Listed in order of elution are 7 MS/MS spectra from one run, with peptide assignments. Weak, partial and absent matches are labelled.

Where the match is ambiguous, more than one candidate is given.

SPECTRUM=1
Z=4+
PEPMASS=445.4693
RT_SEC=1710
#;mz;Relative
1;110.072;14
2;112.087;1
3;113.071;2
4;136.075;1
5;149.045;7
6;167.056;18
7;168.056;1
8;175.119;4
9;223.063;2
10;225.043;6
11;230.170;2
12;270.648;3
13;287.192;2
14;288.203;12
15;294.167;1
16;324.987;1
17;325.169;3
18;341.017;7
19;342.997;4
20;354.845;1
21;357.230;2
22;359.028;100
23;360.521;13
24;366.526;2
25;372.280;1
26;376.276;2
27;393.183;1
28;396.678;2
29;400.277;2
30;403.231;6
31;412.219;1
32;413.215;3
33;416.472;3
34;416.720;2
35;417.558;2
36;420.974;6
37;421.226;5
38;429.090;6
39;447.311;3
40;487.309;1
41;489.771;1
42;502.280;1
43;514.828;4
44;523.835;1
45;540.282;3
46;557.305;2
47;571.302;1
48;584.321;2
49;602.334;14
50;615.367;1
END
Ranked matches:
  [TMT6plex]-GLSDHRT[Phospho]YHDLR, probability 0.90
Molecular formula: C70[13C]4H117N23[15N]O25P | Calculated monoisotopic mass: 1777.8464 Da | Share of listed intensity explained: 28%
Marked peaks: y1 = 175.119; y2 = 288.203; y3 = 403.231; y4^2 = 270.648; y8^3 = 393.183; b1 = 287.192; b2 = 400.277; b3 = 487.309; b4 = 602.334; b4-H2O = 584.321; b7-H3PO4^2 = 489.771; b8-H3PO4^2 = 571.302; a2 = 372.280; prec-H3PO4^4 = 420.974; H immonium = 110.072; R-NH3 immonium = 112.087; Y immonium = 136.075; tag ion = 230.170; prec-H3PO4^4+i = 421.226

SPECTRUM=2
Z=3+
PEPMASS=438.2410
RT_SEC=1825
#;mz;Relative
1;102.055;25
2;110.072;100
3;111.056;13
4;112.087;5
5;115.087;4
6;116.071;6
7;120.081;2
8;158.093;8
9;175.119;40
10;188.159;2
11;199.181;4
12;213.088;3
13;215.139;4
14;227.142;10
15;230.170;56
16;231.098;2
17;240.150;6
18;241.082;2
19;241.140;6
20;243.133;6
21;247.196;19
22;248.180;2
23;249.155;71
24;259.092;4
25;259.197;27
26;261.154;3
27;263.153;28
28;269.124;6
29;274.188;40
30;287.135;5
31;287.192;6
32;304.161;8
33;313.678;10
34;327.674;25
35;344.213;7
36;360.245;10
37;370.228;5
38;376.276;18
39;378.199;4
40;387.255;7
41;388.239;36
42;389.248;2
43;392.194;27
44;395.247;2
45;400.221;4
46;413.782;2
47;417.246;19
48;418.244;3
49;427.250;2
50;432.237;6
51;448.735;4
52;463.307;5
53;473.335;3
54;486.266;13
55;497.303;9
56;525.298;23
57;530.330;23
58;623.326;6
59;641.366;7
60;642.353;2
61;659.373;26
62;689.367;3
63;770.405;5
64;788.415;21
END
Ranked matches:
  [TMT6plex]-GTHEELLER, probability 0.99
Molecular formula: C53[13C]4H94N15[15N]O19 | Calculated monoisotopic mass: 1311.6986 Da | Share of listed intensity explained: 67%
Marked peaks: y1 = 175.119; y2 = 304.161; y3 = 417.246; y4 = 530.330; y5 = 659.373; y6 = 788.415; b1 = 287.192; b2 = 388.239; b3 = 525.298; b3^2 = 263.153; b4^2 = 327.674; b5^2 = 392.194; b6^2 = 448.735; y1-NH3 = 158.093; y2-NH3 = 287.135; y3-NH3 = 400.221; y5-H2O = 641.366; y6-H2O = 770.405; b2-H2O = 370.228; a1 = 259.197; a2 = 360.245; a3 = 497.303; prec-H2O^3 = 432.237; internal-EL-CO = 215.139; internal-EE-CO = 231.098; internal-EE-H2O = 241.082; internal-EL = 243.133; internal-EE = 259.092; E immonium = 102.055; H immonium = 110.072; R-NH3 immonium = 112.087; tag ion = 230.170

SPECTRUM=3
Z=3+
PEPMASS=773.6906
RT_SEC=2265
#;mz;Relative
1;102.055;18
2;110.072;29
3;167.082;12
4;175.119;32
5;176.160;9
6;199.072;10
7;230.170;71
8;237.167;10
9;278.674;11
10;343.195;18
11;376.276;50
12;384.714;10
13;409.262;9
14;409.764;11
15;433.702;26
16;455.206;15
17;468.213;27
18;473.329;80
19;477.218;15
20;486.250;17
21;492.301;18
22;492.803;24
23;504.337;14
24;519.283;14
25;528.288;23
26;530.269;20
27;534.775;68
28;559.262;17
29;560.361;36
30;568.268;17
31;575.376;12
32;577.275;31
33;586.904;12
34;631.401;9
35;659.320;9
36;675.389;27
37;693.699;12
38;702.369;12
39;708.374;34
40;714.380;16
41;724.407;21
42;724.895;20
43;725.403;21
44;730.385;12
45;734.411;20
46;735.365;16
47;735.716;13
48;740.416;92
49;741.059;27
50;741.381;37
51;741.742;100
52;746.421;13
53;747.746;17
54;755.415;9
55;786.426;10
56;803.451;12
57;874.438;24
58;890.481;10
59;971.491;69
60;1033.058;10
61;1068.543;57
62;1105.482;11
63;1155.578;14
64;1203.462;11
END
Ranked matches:
  [TMT6plex]-RTS[Phospho]ET[Phospho]SISPPGSSIGSPNR, probability 0.40
  [TMT6plex]-RTS[Phospho]ETS[Phospho]ISPPGSSIGSPNR, probability 0.30
  [TMT6plex]-RT[Phospho]SET[Phospho]SISPPGSSIGSPNR, probability 0.15
  [TMT6plex]-RT[Phospho]SETS[Phospho]ISPPGSSIGSPNR, probability 0.10
Marked peaks (first sequence): y1 = 175.119; y5 = 530.269; y7 = 730.385; y9 = 874.438; y10 = 971.491; y10^2 = 486.250; y11 = 1068.543; y11^2 = 534.775; y12 = 1155.578; b3-H3PO4^2 = 278.674; b4-H3PO4^2 = 343.195; b5-H3PO4^2 = 433.702; b6-H3PO4^2 = 477.218; b8-H3PO4^2 = 577.275; E immonium = 102.055; tag ion = 230.170

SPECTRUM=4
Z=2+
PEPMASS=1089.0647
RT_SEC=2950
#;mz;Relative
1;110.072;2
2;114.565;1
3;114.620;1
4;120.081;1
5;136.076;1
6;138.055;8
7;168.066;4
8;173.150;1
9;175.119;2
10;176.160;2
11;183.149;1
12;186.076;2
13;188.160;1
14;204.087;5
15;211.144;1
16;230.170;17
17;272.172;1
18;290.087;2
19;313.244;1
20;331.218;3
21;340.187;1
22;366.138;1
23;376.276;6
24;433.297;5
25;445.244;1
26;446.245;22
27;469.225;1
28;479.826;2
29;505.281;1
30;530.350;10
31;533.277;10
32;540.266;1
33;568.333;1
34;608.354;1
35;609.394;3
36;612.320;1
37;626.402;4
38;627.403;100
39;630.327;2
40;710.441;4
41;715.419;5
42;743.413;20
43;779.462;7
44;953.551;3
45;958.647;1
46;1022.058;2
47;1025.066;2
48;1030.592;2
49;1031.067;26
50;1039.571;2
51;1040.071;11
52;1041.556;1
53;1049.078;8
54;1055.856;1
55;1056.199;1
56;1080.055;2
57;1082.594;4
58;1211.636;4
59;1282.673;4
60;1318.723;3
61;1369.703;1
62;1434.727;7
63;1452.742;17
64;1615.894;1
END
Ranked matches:
  [TMT6plex]-TDSPLPLEEAST[Phospho]PPGK[TMT6plex], probability 0.99
Molecular formula: C87[13C]8H156N19[15N]2O34P | Calculated monoisotopic mass: 2176.1070 Da | Share of listed intensity explained: 70%
Marked peaks: y1 = 376.276; y2 = 433.297; y3 = 530.350; y4 = 627.403; b1 = 331.218; b2 = 446.245; b3 = 533.277; b4 = 630.327; b5 = 743.413; b7 = 953.551; b8 = 1082.594; b9 = 1211.636; b10 = 1282.673; b11 = 1369.703; y4-H2O = 609.394; y5-H3PO4 = 710.441; b4-H2O = 612.320; b12-H3PO4 = 1452.742; a3 = 505.281; a5 = 715.419; prec-H3PO4^2 = 1040.071; prec-H2O^2 = 1080.055; internal-PL-CO = 183.149; internal-PL = 211.144; internal-PLE = 340.187; internal-PLEEA = 540.266; tag ion = 230.170

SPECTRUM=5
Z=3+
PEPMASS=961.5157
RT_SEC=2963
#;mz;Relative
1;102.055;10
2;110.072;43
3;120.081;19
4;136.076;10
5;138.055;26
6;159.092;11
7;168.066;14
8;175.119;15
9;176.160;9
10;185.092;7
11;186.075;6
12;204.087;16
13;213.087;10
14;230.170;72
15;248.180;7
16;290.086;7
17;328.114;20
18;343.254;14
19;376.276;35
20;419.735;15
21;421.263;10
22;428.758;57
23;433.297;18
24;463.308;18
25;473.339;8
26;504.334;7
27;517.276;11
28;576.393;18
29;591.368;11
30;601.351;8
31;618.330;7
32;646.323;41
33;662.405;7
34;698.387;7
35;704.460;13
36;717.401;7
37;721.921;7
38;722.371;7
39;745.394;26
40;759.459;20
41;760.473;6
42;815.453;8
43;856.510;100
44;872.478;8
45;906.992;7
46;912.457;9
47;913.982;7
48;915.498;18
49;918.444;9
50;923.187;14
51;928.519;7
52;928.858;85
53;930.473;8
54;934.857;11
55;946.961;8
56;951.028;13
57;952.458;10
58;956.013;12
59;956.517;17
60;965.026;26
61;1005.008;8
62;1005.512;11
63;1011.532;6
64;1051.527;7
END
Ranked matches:
  [TMT6plex]-LSS[Phospho]QLSEEK[TMT6plex]WNSVPPASAGK[TMT6plex], probability 0.45
  [TMT6plex]-LSSQLS[Phospho]EEK[TMT6plex]WNSVPPASAGK[TMT6plex], probability 0.30
  [TMT6plex]-LS[Phospho]SQLSEEK[TMT6plex]WNSVPPASAGK[TMT6plex], probability 0.20
Marked peaks (first sequence): y1 = 376.276; y2 = 433.297; y3 = 504.334; y4 = 591.368; y5 = 662.405; y6 = 759.459; y7 = 856.510; y7^2 = 428.758; b1 = 343.254; b7-H3PO4 = 956.517; b9-H3PO4^2 = 721.921; b11-NH3^2 = 912.457; b12-H3PO4^2 = 915.498; b13-H3PO4^2 = 965.026; b13-H2O^2 = 1005.008; b13-NH3^2 = 1005.512; prec-H3PO4^3 = 928.858; E immonium = 102.055; W immonium = 159.092; tag ion = 230.170

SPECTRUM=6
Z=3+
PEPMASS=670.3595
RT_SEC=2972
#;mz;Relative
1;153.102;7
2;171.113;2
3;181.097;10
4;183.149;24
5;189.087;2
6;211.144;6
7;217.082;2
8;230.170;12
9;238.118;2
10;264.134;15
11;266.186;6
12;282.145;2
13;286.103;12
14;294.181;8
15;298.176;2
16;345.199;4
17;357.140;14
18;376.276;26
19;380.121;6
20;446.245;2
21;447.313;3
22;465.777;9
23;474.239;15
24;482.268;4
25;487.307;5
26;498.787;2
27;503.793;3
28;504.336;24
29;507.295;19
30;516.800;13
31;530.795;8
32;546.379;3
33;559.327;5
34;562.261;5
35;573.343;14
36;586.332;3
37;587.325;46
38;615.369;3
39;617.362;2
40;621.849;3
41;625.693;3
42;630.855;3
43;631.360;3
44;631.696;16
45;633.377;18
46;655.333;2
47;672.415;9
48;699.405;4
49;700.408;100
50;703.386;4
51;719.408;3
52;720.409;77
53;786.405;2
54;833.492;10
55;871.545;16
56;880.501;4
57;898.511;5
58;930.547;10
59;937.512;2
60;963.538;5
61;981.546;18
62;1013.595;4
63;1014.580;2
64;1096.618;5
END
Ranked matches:
  [TMT6plex]-DEILPTT[Phospho]PISEQK[TMT6plex], probability 0.98
Molecular formula: C80[13C]8H148N17[15N]2O31P | Calculated monoisotopic mass: 2008.0535 Da | Share of listed intensity explained: 69%
Marked peaks: y1 = 376.276; y2 = 504.336; y3 = 633.377; y4 = 720.409; y5 = 833.492; y6 = 930.547; y6^2 = 465.777; y9^2 = 655.333; b1 = 345.199; b2 = 474.239; b3 = 587.325; b4 = 700.408; b6 = 898.511; y2-NH3 = 487.307; y3-H2O = 615.369; y4-NH3 = 703.386; y7-H3PO4^2 = 507.295; b6-H2O = 880.501; b7-H3PO4 = 981.546; a2 = 446.245; a3 = 559.327; a4 = 672.415; internal-LP-CO = 183.149; internal-SE-CO = 189.087; internal-LP = 211.144; internal-SE = 217.082; internal-PIS = 298.176; internal-PTT[Phospho] = 380.121; tag ion = 230.170

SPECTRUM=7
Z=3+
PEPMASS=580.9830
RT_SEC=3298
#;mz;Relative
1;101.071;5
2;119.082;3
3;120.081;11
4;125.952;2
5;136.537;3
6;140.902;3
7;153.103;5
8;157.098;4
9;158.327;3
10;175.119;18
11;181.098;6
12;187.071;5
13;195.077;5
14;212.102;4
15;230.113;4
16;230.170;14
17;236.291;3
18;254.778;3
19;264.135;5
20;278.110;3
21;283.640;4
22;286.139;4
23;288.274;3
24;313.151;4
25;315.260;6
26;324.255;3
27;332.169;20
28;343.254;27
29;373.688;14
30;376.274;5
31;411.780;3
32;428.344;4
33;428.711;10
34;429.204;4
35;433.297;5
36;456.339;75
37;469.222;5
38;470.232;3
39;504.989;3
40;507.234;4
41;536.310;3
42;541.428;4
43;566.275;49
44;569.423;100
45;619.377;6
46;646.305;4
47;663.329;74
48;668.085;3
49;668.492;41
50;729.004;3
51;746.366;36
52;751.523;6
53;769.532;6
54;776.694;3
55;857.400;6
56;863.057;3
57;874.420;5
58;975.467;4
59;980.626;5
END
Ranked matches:
  [TMT6plex]-ILIVTQT[Phospho]PPYMR, probability 0.99
Molecular formula: C74[13C]4H131N17[15N]O22PS | Calculated monoisotopic mass: 1739.9248 Da | Share of listed intensity explained: 80%
Marked peaks: y1 = 175.119; y3 = 469.222; y4 = 566.275; y4^2 = 283.640; y5 = 663.329; y5^2 = 332.169; y10^3 = 429.204; b1 = 343.254; b2 = 456.339; b3 = 569.423; b4 = 668.492; b5 = 769.532; y5-NH3 = 646.305; y6-H3PO4 = 746.366; y6-H3PO4^2 = 373.688; y7-H3PO4 = 874.420; y8-H3PO4 = 975.467; b5-H2O = 751.523; b7-H3PO4 = 980.626; a1 = 315.260; a2 = 428.344; a3 = 541.428; internal-TQ-H2O = 212.102; internal-TQ = 230.113; Q immonium = 101.071; tag ion = 230.170

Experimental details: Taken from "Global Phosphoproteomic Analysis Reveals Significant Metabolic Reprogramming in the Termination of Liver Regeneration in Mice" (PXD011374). Organism: Mus musculus. Liver lysed in 8 M urea, reduced, alkylated and trypsin-digested. Peptides TMT-labelled and pooled, fractionated by high-pH reverse-phase HPLC into 12 fractions, IMAC phosphopeptide enrichment, then LC-MS/MS on a Q Exactive Plus. The sample: material: liver; extract: phosphopeptides (IMAC enrichment). Protein digestion was performed with trypsin. Fragmentation was carried out by HCD, with Q Exactive Plus as the instrument.